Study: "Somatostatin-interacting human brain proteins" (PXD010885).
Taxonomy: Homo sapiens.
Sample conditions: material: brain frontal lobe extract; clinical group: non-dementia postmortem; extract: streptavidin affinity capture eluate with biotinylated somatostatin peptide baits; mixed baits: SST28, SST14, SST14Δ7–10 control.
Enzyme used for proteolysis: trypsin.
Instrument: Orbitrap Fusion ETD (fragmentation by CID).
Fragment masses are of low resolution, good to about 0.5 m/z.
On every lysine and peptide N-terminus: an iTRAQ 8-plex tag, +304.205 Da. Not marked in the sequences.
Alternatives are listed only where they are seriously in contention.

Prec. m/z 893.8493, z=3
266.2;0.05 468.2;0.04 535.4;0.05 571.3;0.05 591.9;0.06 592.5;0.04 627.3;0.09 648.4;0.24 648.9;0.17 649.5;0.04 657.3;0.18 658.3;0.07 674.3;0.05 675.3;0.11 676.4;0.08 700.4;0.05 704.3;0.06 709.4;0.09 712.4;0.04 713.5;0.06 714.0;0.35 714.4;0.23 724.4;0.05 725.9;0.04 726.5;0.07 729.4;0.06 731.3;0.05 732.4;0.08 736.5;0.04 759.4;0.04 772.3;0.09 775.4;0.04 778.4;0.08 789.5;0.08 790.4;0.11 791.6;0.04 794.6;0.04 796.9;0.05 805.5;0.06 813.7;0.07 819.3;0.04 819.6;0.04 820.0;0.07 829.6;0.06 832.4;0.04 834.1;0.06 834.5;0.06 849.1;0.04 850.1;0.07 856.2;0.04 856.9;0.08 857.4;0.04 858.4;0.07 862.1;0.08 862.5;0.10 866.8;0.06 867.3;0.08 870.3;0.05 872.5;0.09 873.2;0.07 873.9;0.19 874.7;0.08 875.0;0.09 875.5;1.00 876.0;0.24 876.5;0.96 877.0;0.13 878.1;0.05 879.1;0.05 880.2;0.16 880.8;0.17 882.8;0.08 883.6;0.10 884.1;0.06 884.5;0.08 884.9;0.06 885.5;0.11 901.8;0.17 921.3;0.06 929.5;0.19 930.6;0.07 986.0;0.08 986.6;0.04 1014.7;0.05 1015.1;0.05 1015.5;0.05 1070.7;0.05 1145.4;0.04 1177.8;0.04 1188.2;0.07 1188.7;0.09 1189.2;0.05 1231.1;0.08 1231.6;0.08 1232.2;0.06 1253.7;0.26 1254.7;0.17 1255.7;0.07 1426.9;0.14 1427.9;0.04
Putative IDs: {"FKGQILMPNIGYGSNK": "high, 99%"}
PTMs: only the fixed ones
Monoisotopic mass: 2678.5346 Da
Bond coverage: 7 of 15
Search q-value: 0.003
Protein match: Large ribosomal subunit protein eL32 (RPL32, P62910)
Position in protein: 49-64
Organism: Homo sapiens
Order not shown by the fragments: F1-L6, P8-N9, S14-K16
Fragment ions: y9²⁺ at 627.3; b6²⁺ at 648.4; y4 at 709.4; b7²⁺ at 714.0; b9²⁺ at 819.6; y5 at 872.5; b10²⁺ at 876.0; y6 at 929.5; y6 M+1 at 930.6; b12²⁺ at 986.0; b13²⁺ at 1014.7; y9 at 1253.7; y9 M+1 at 1254.7; b7 at 1426.9; b7 M+1 at 1427.9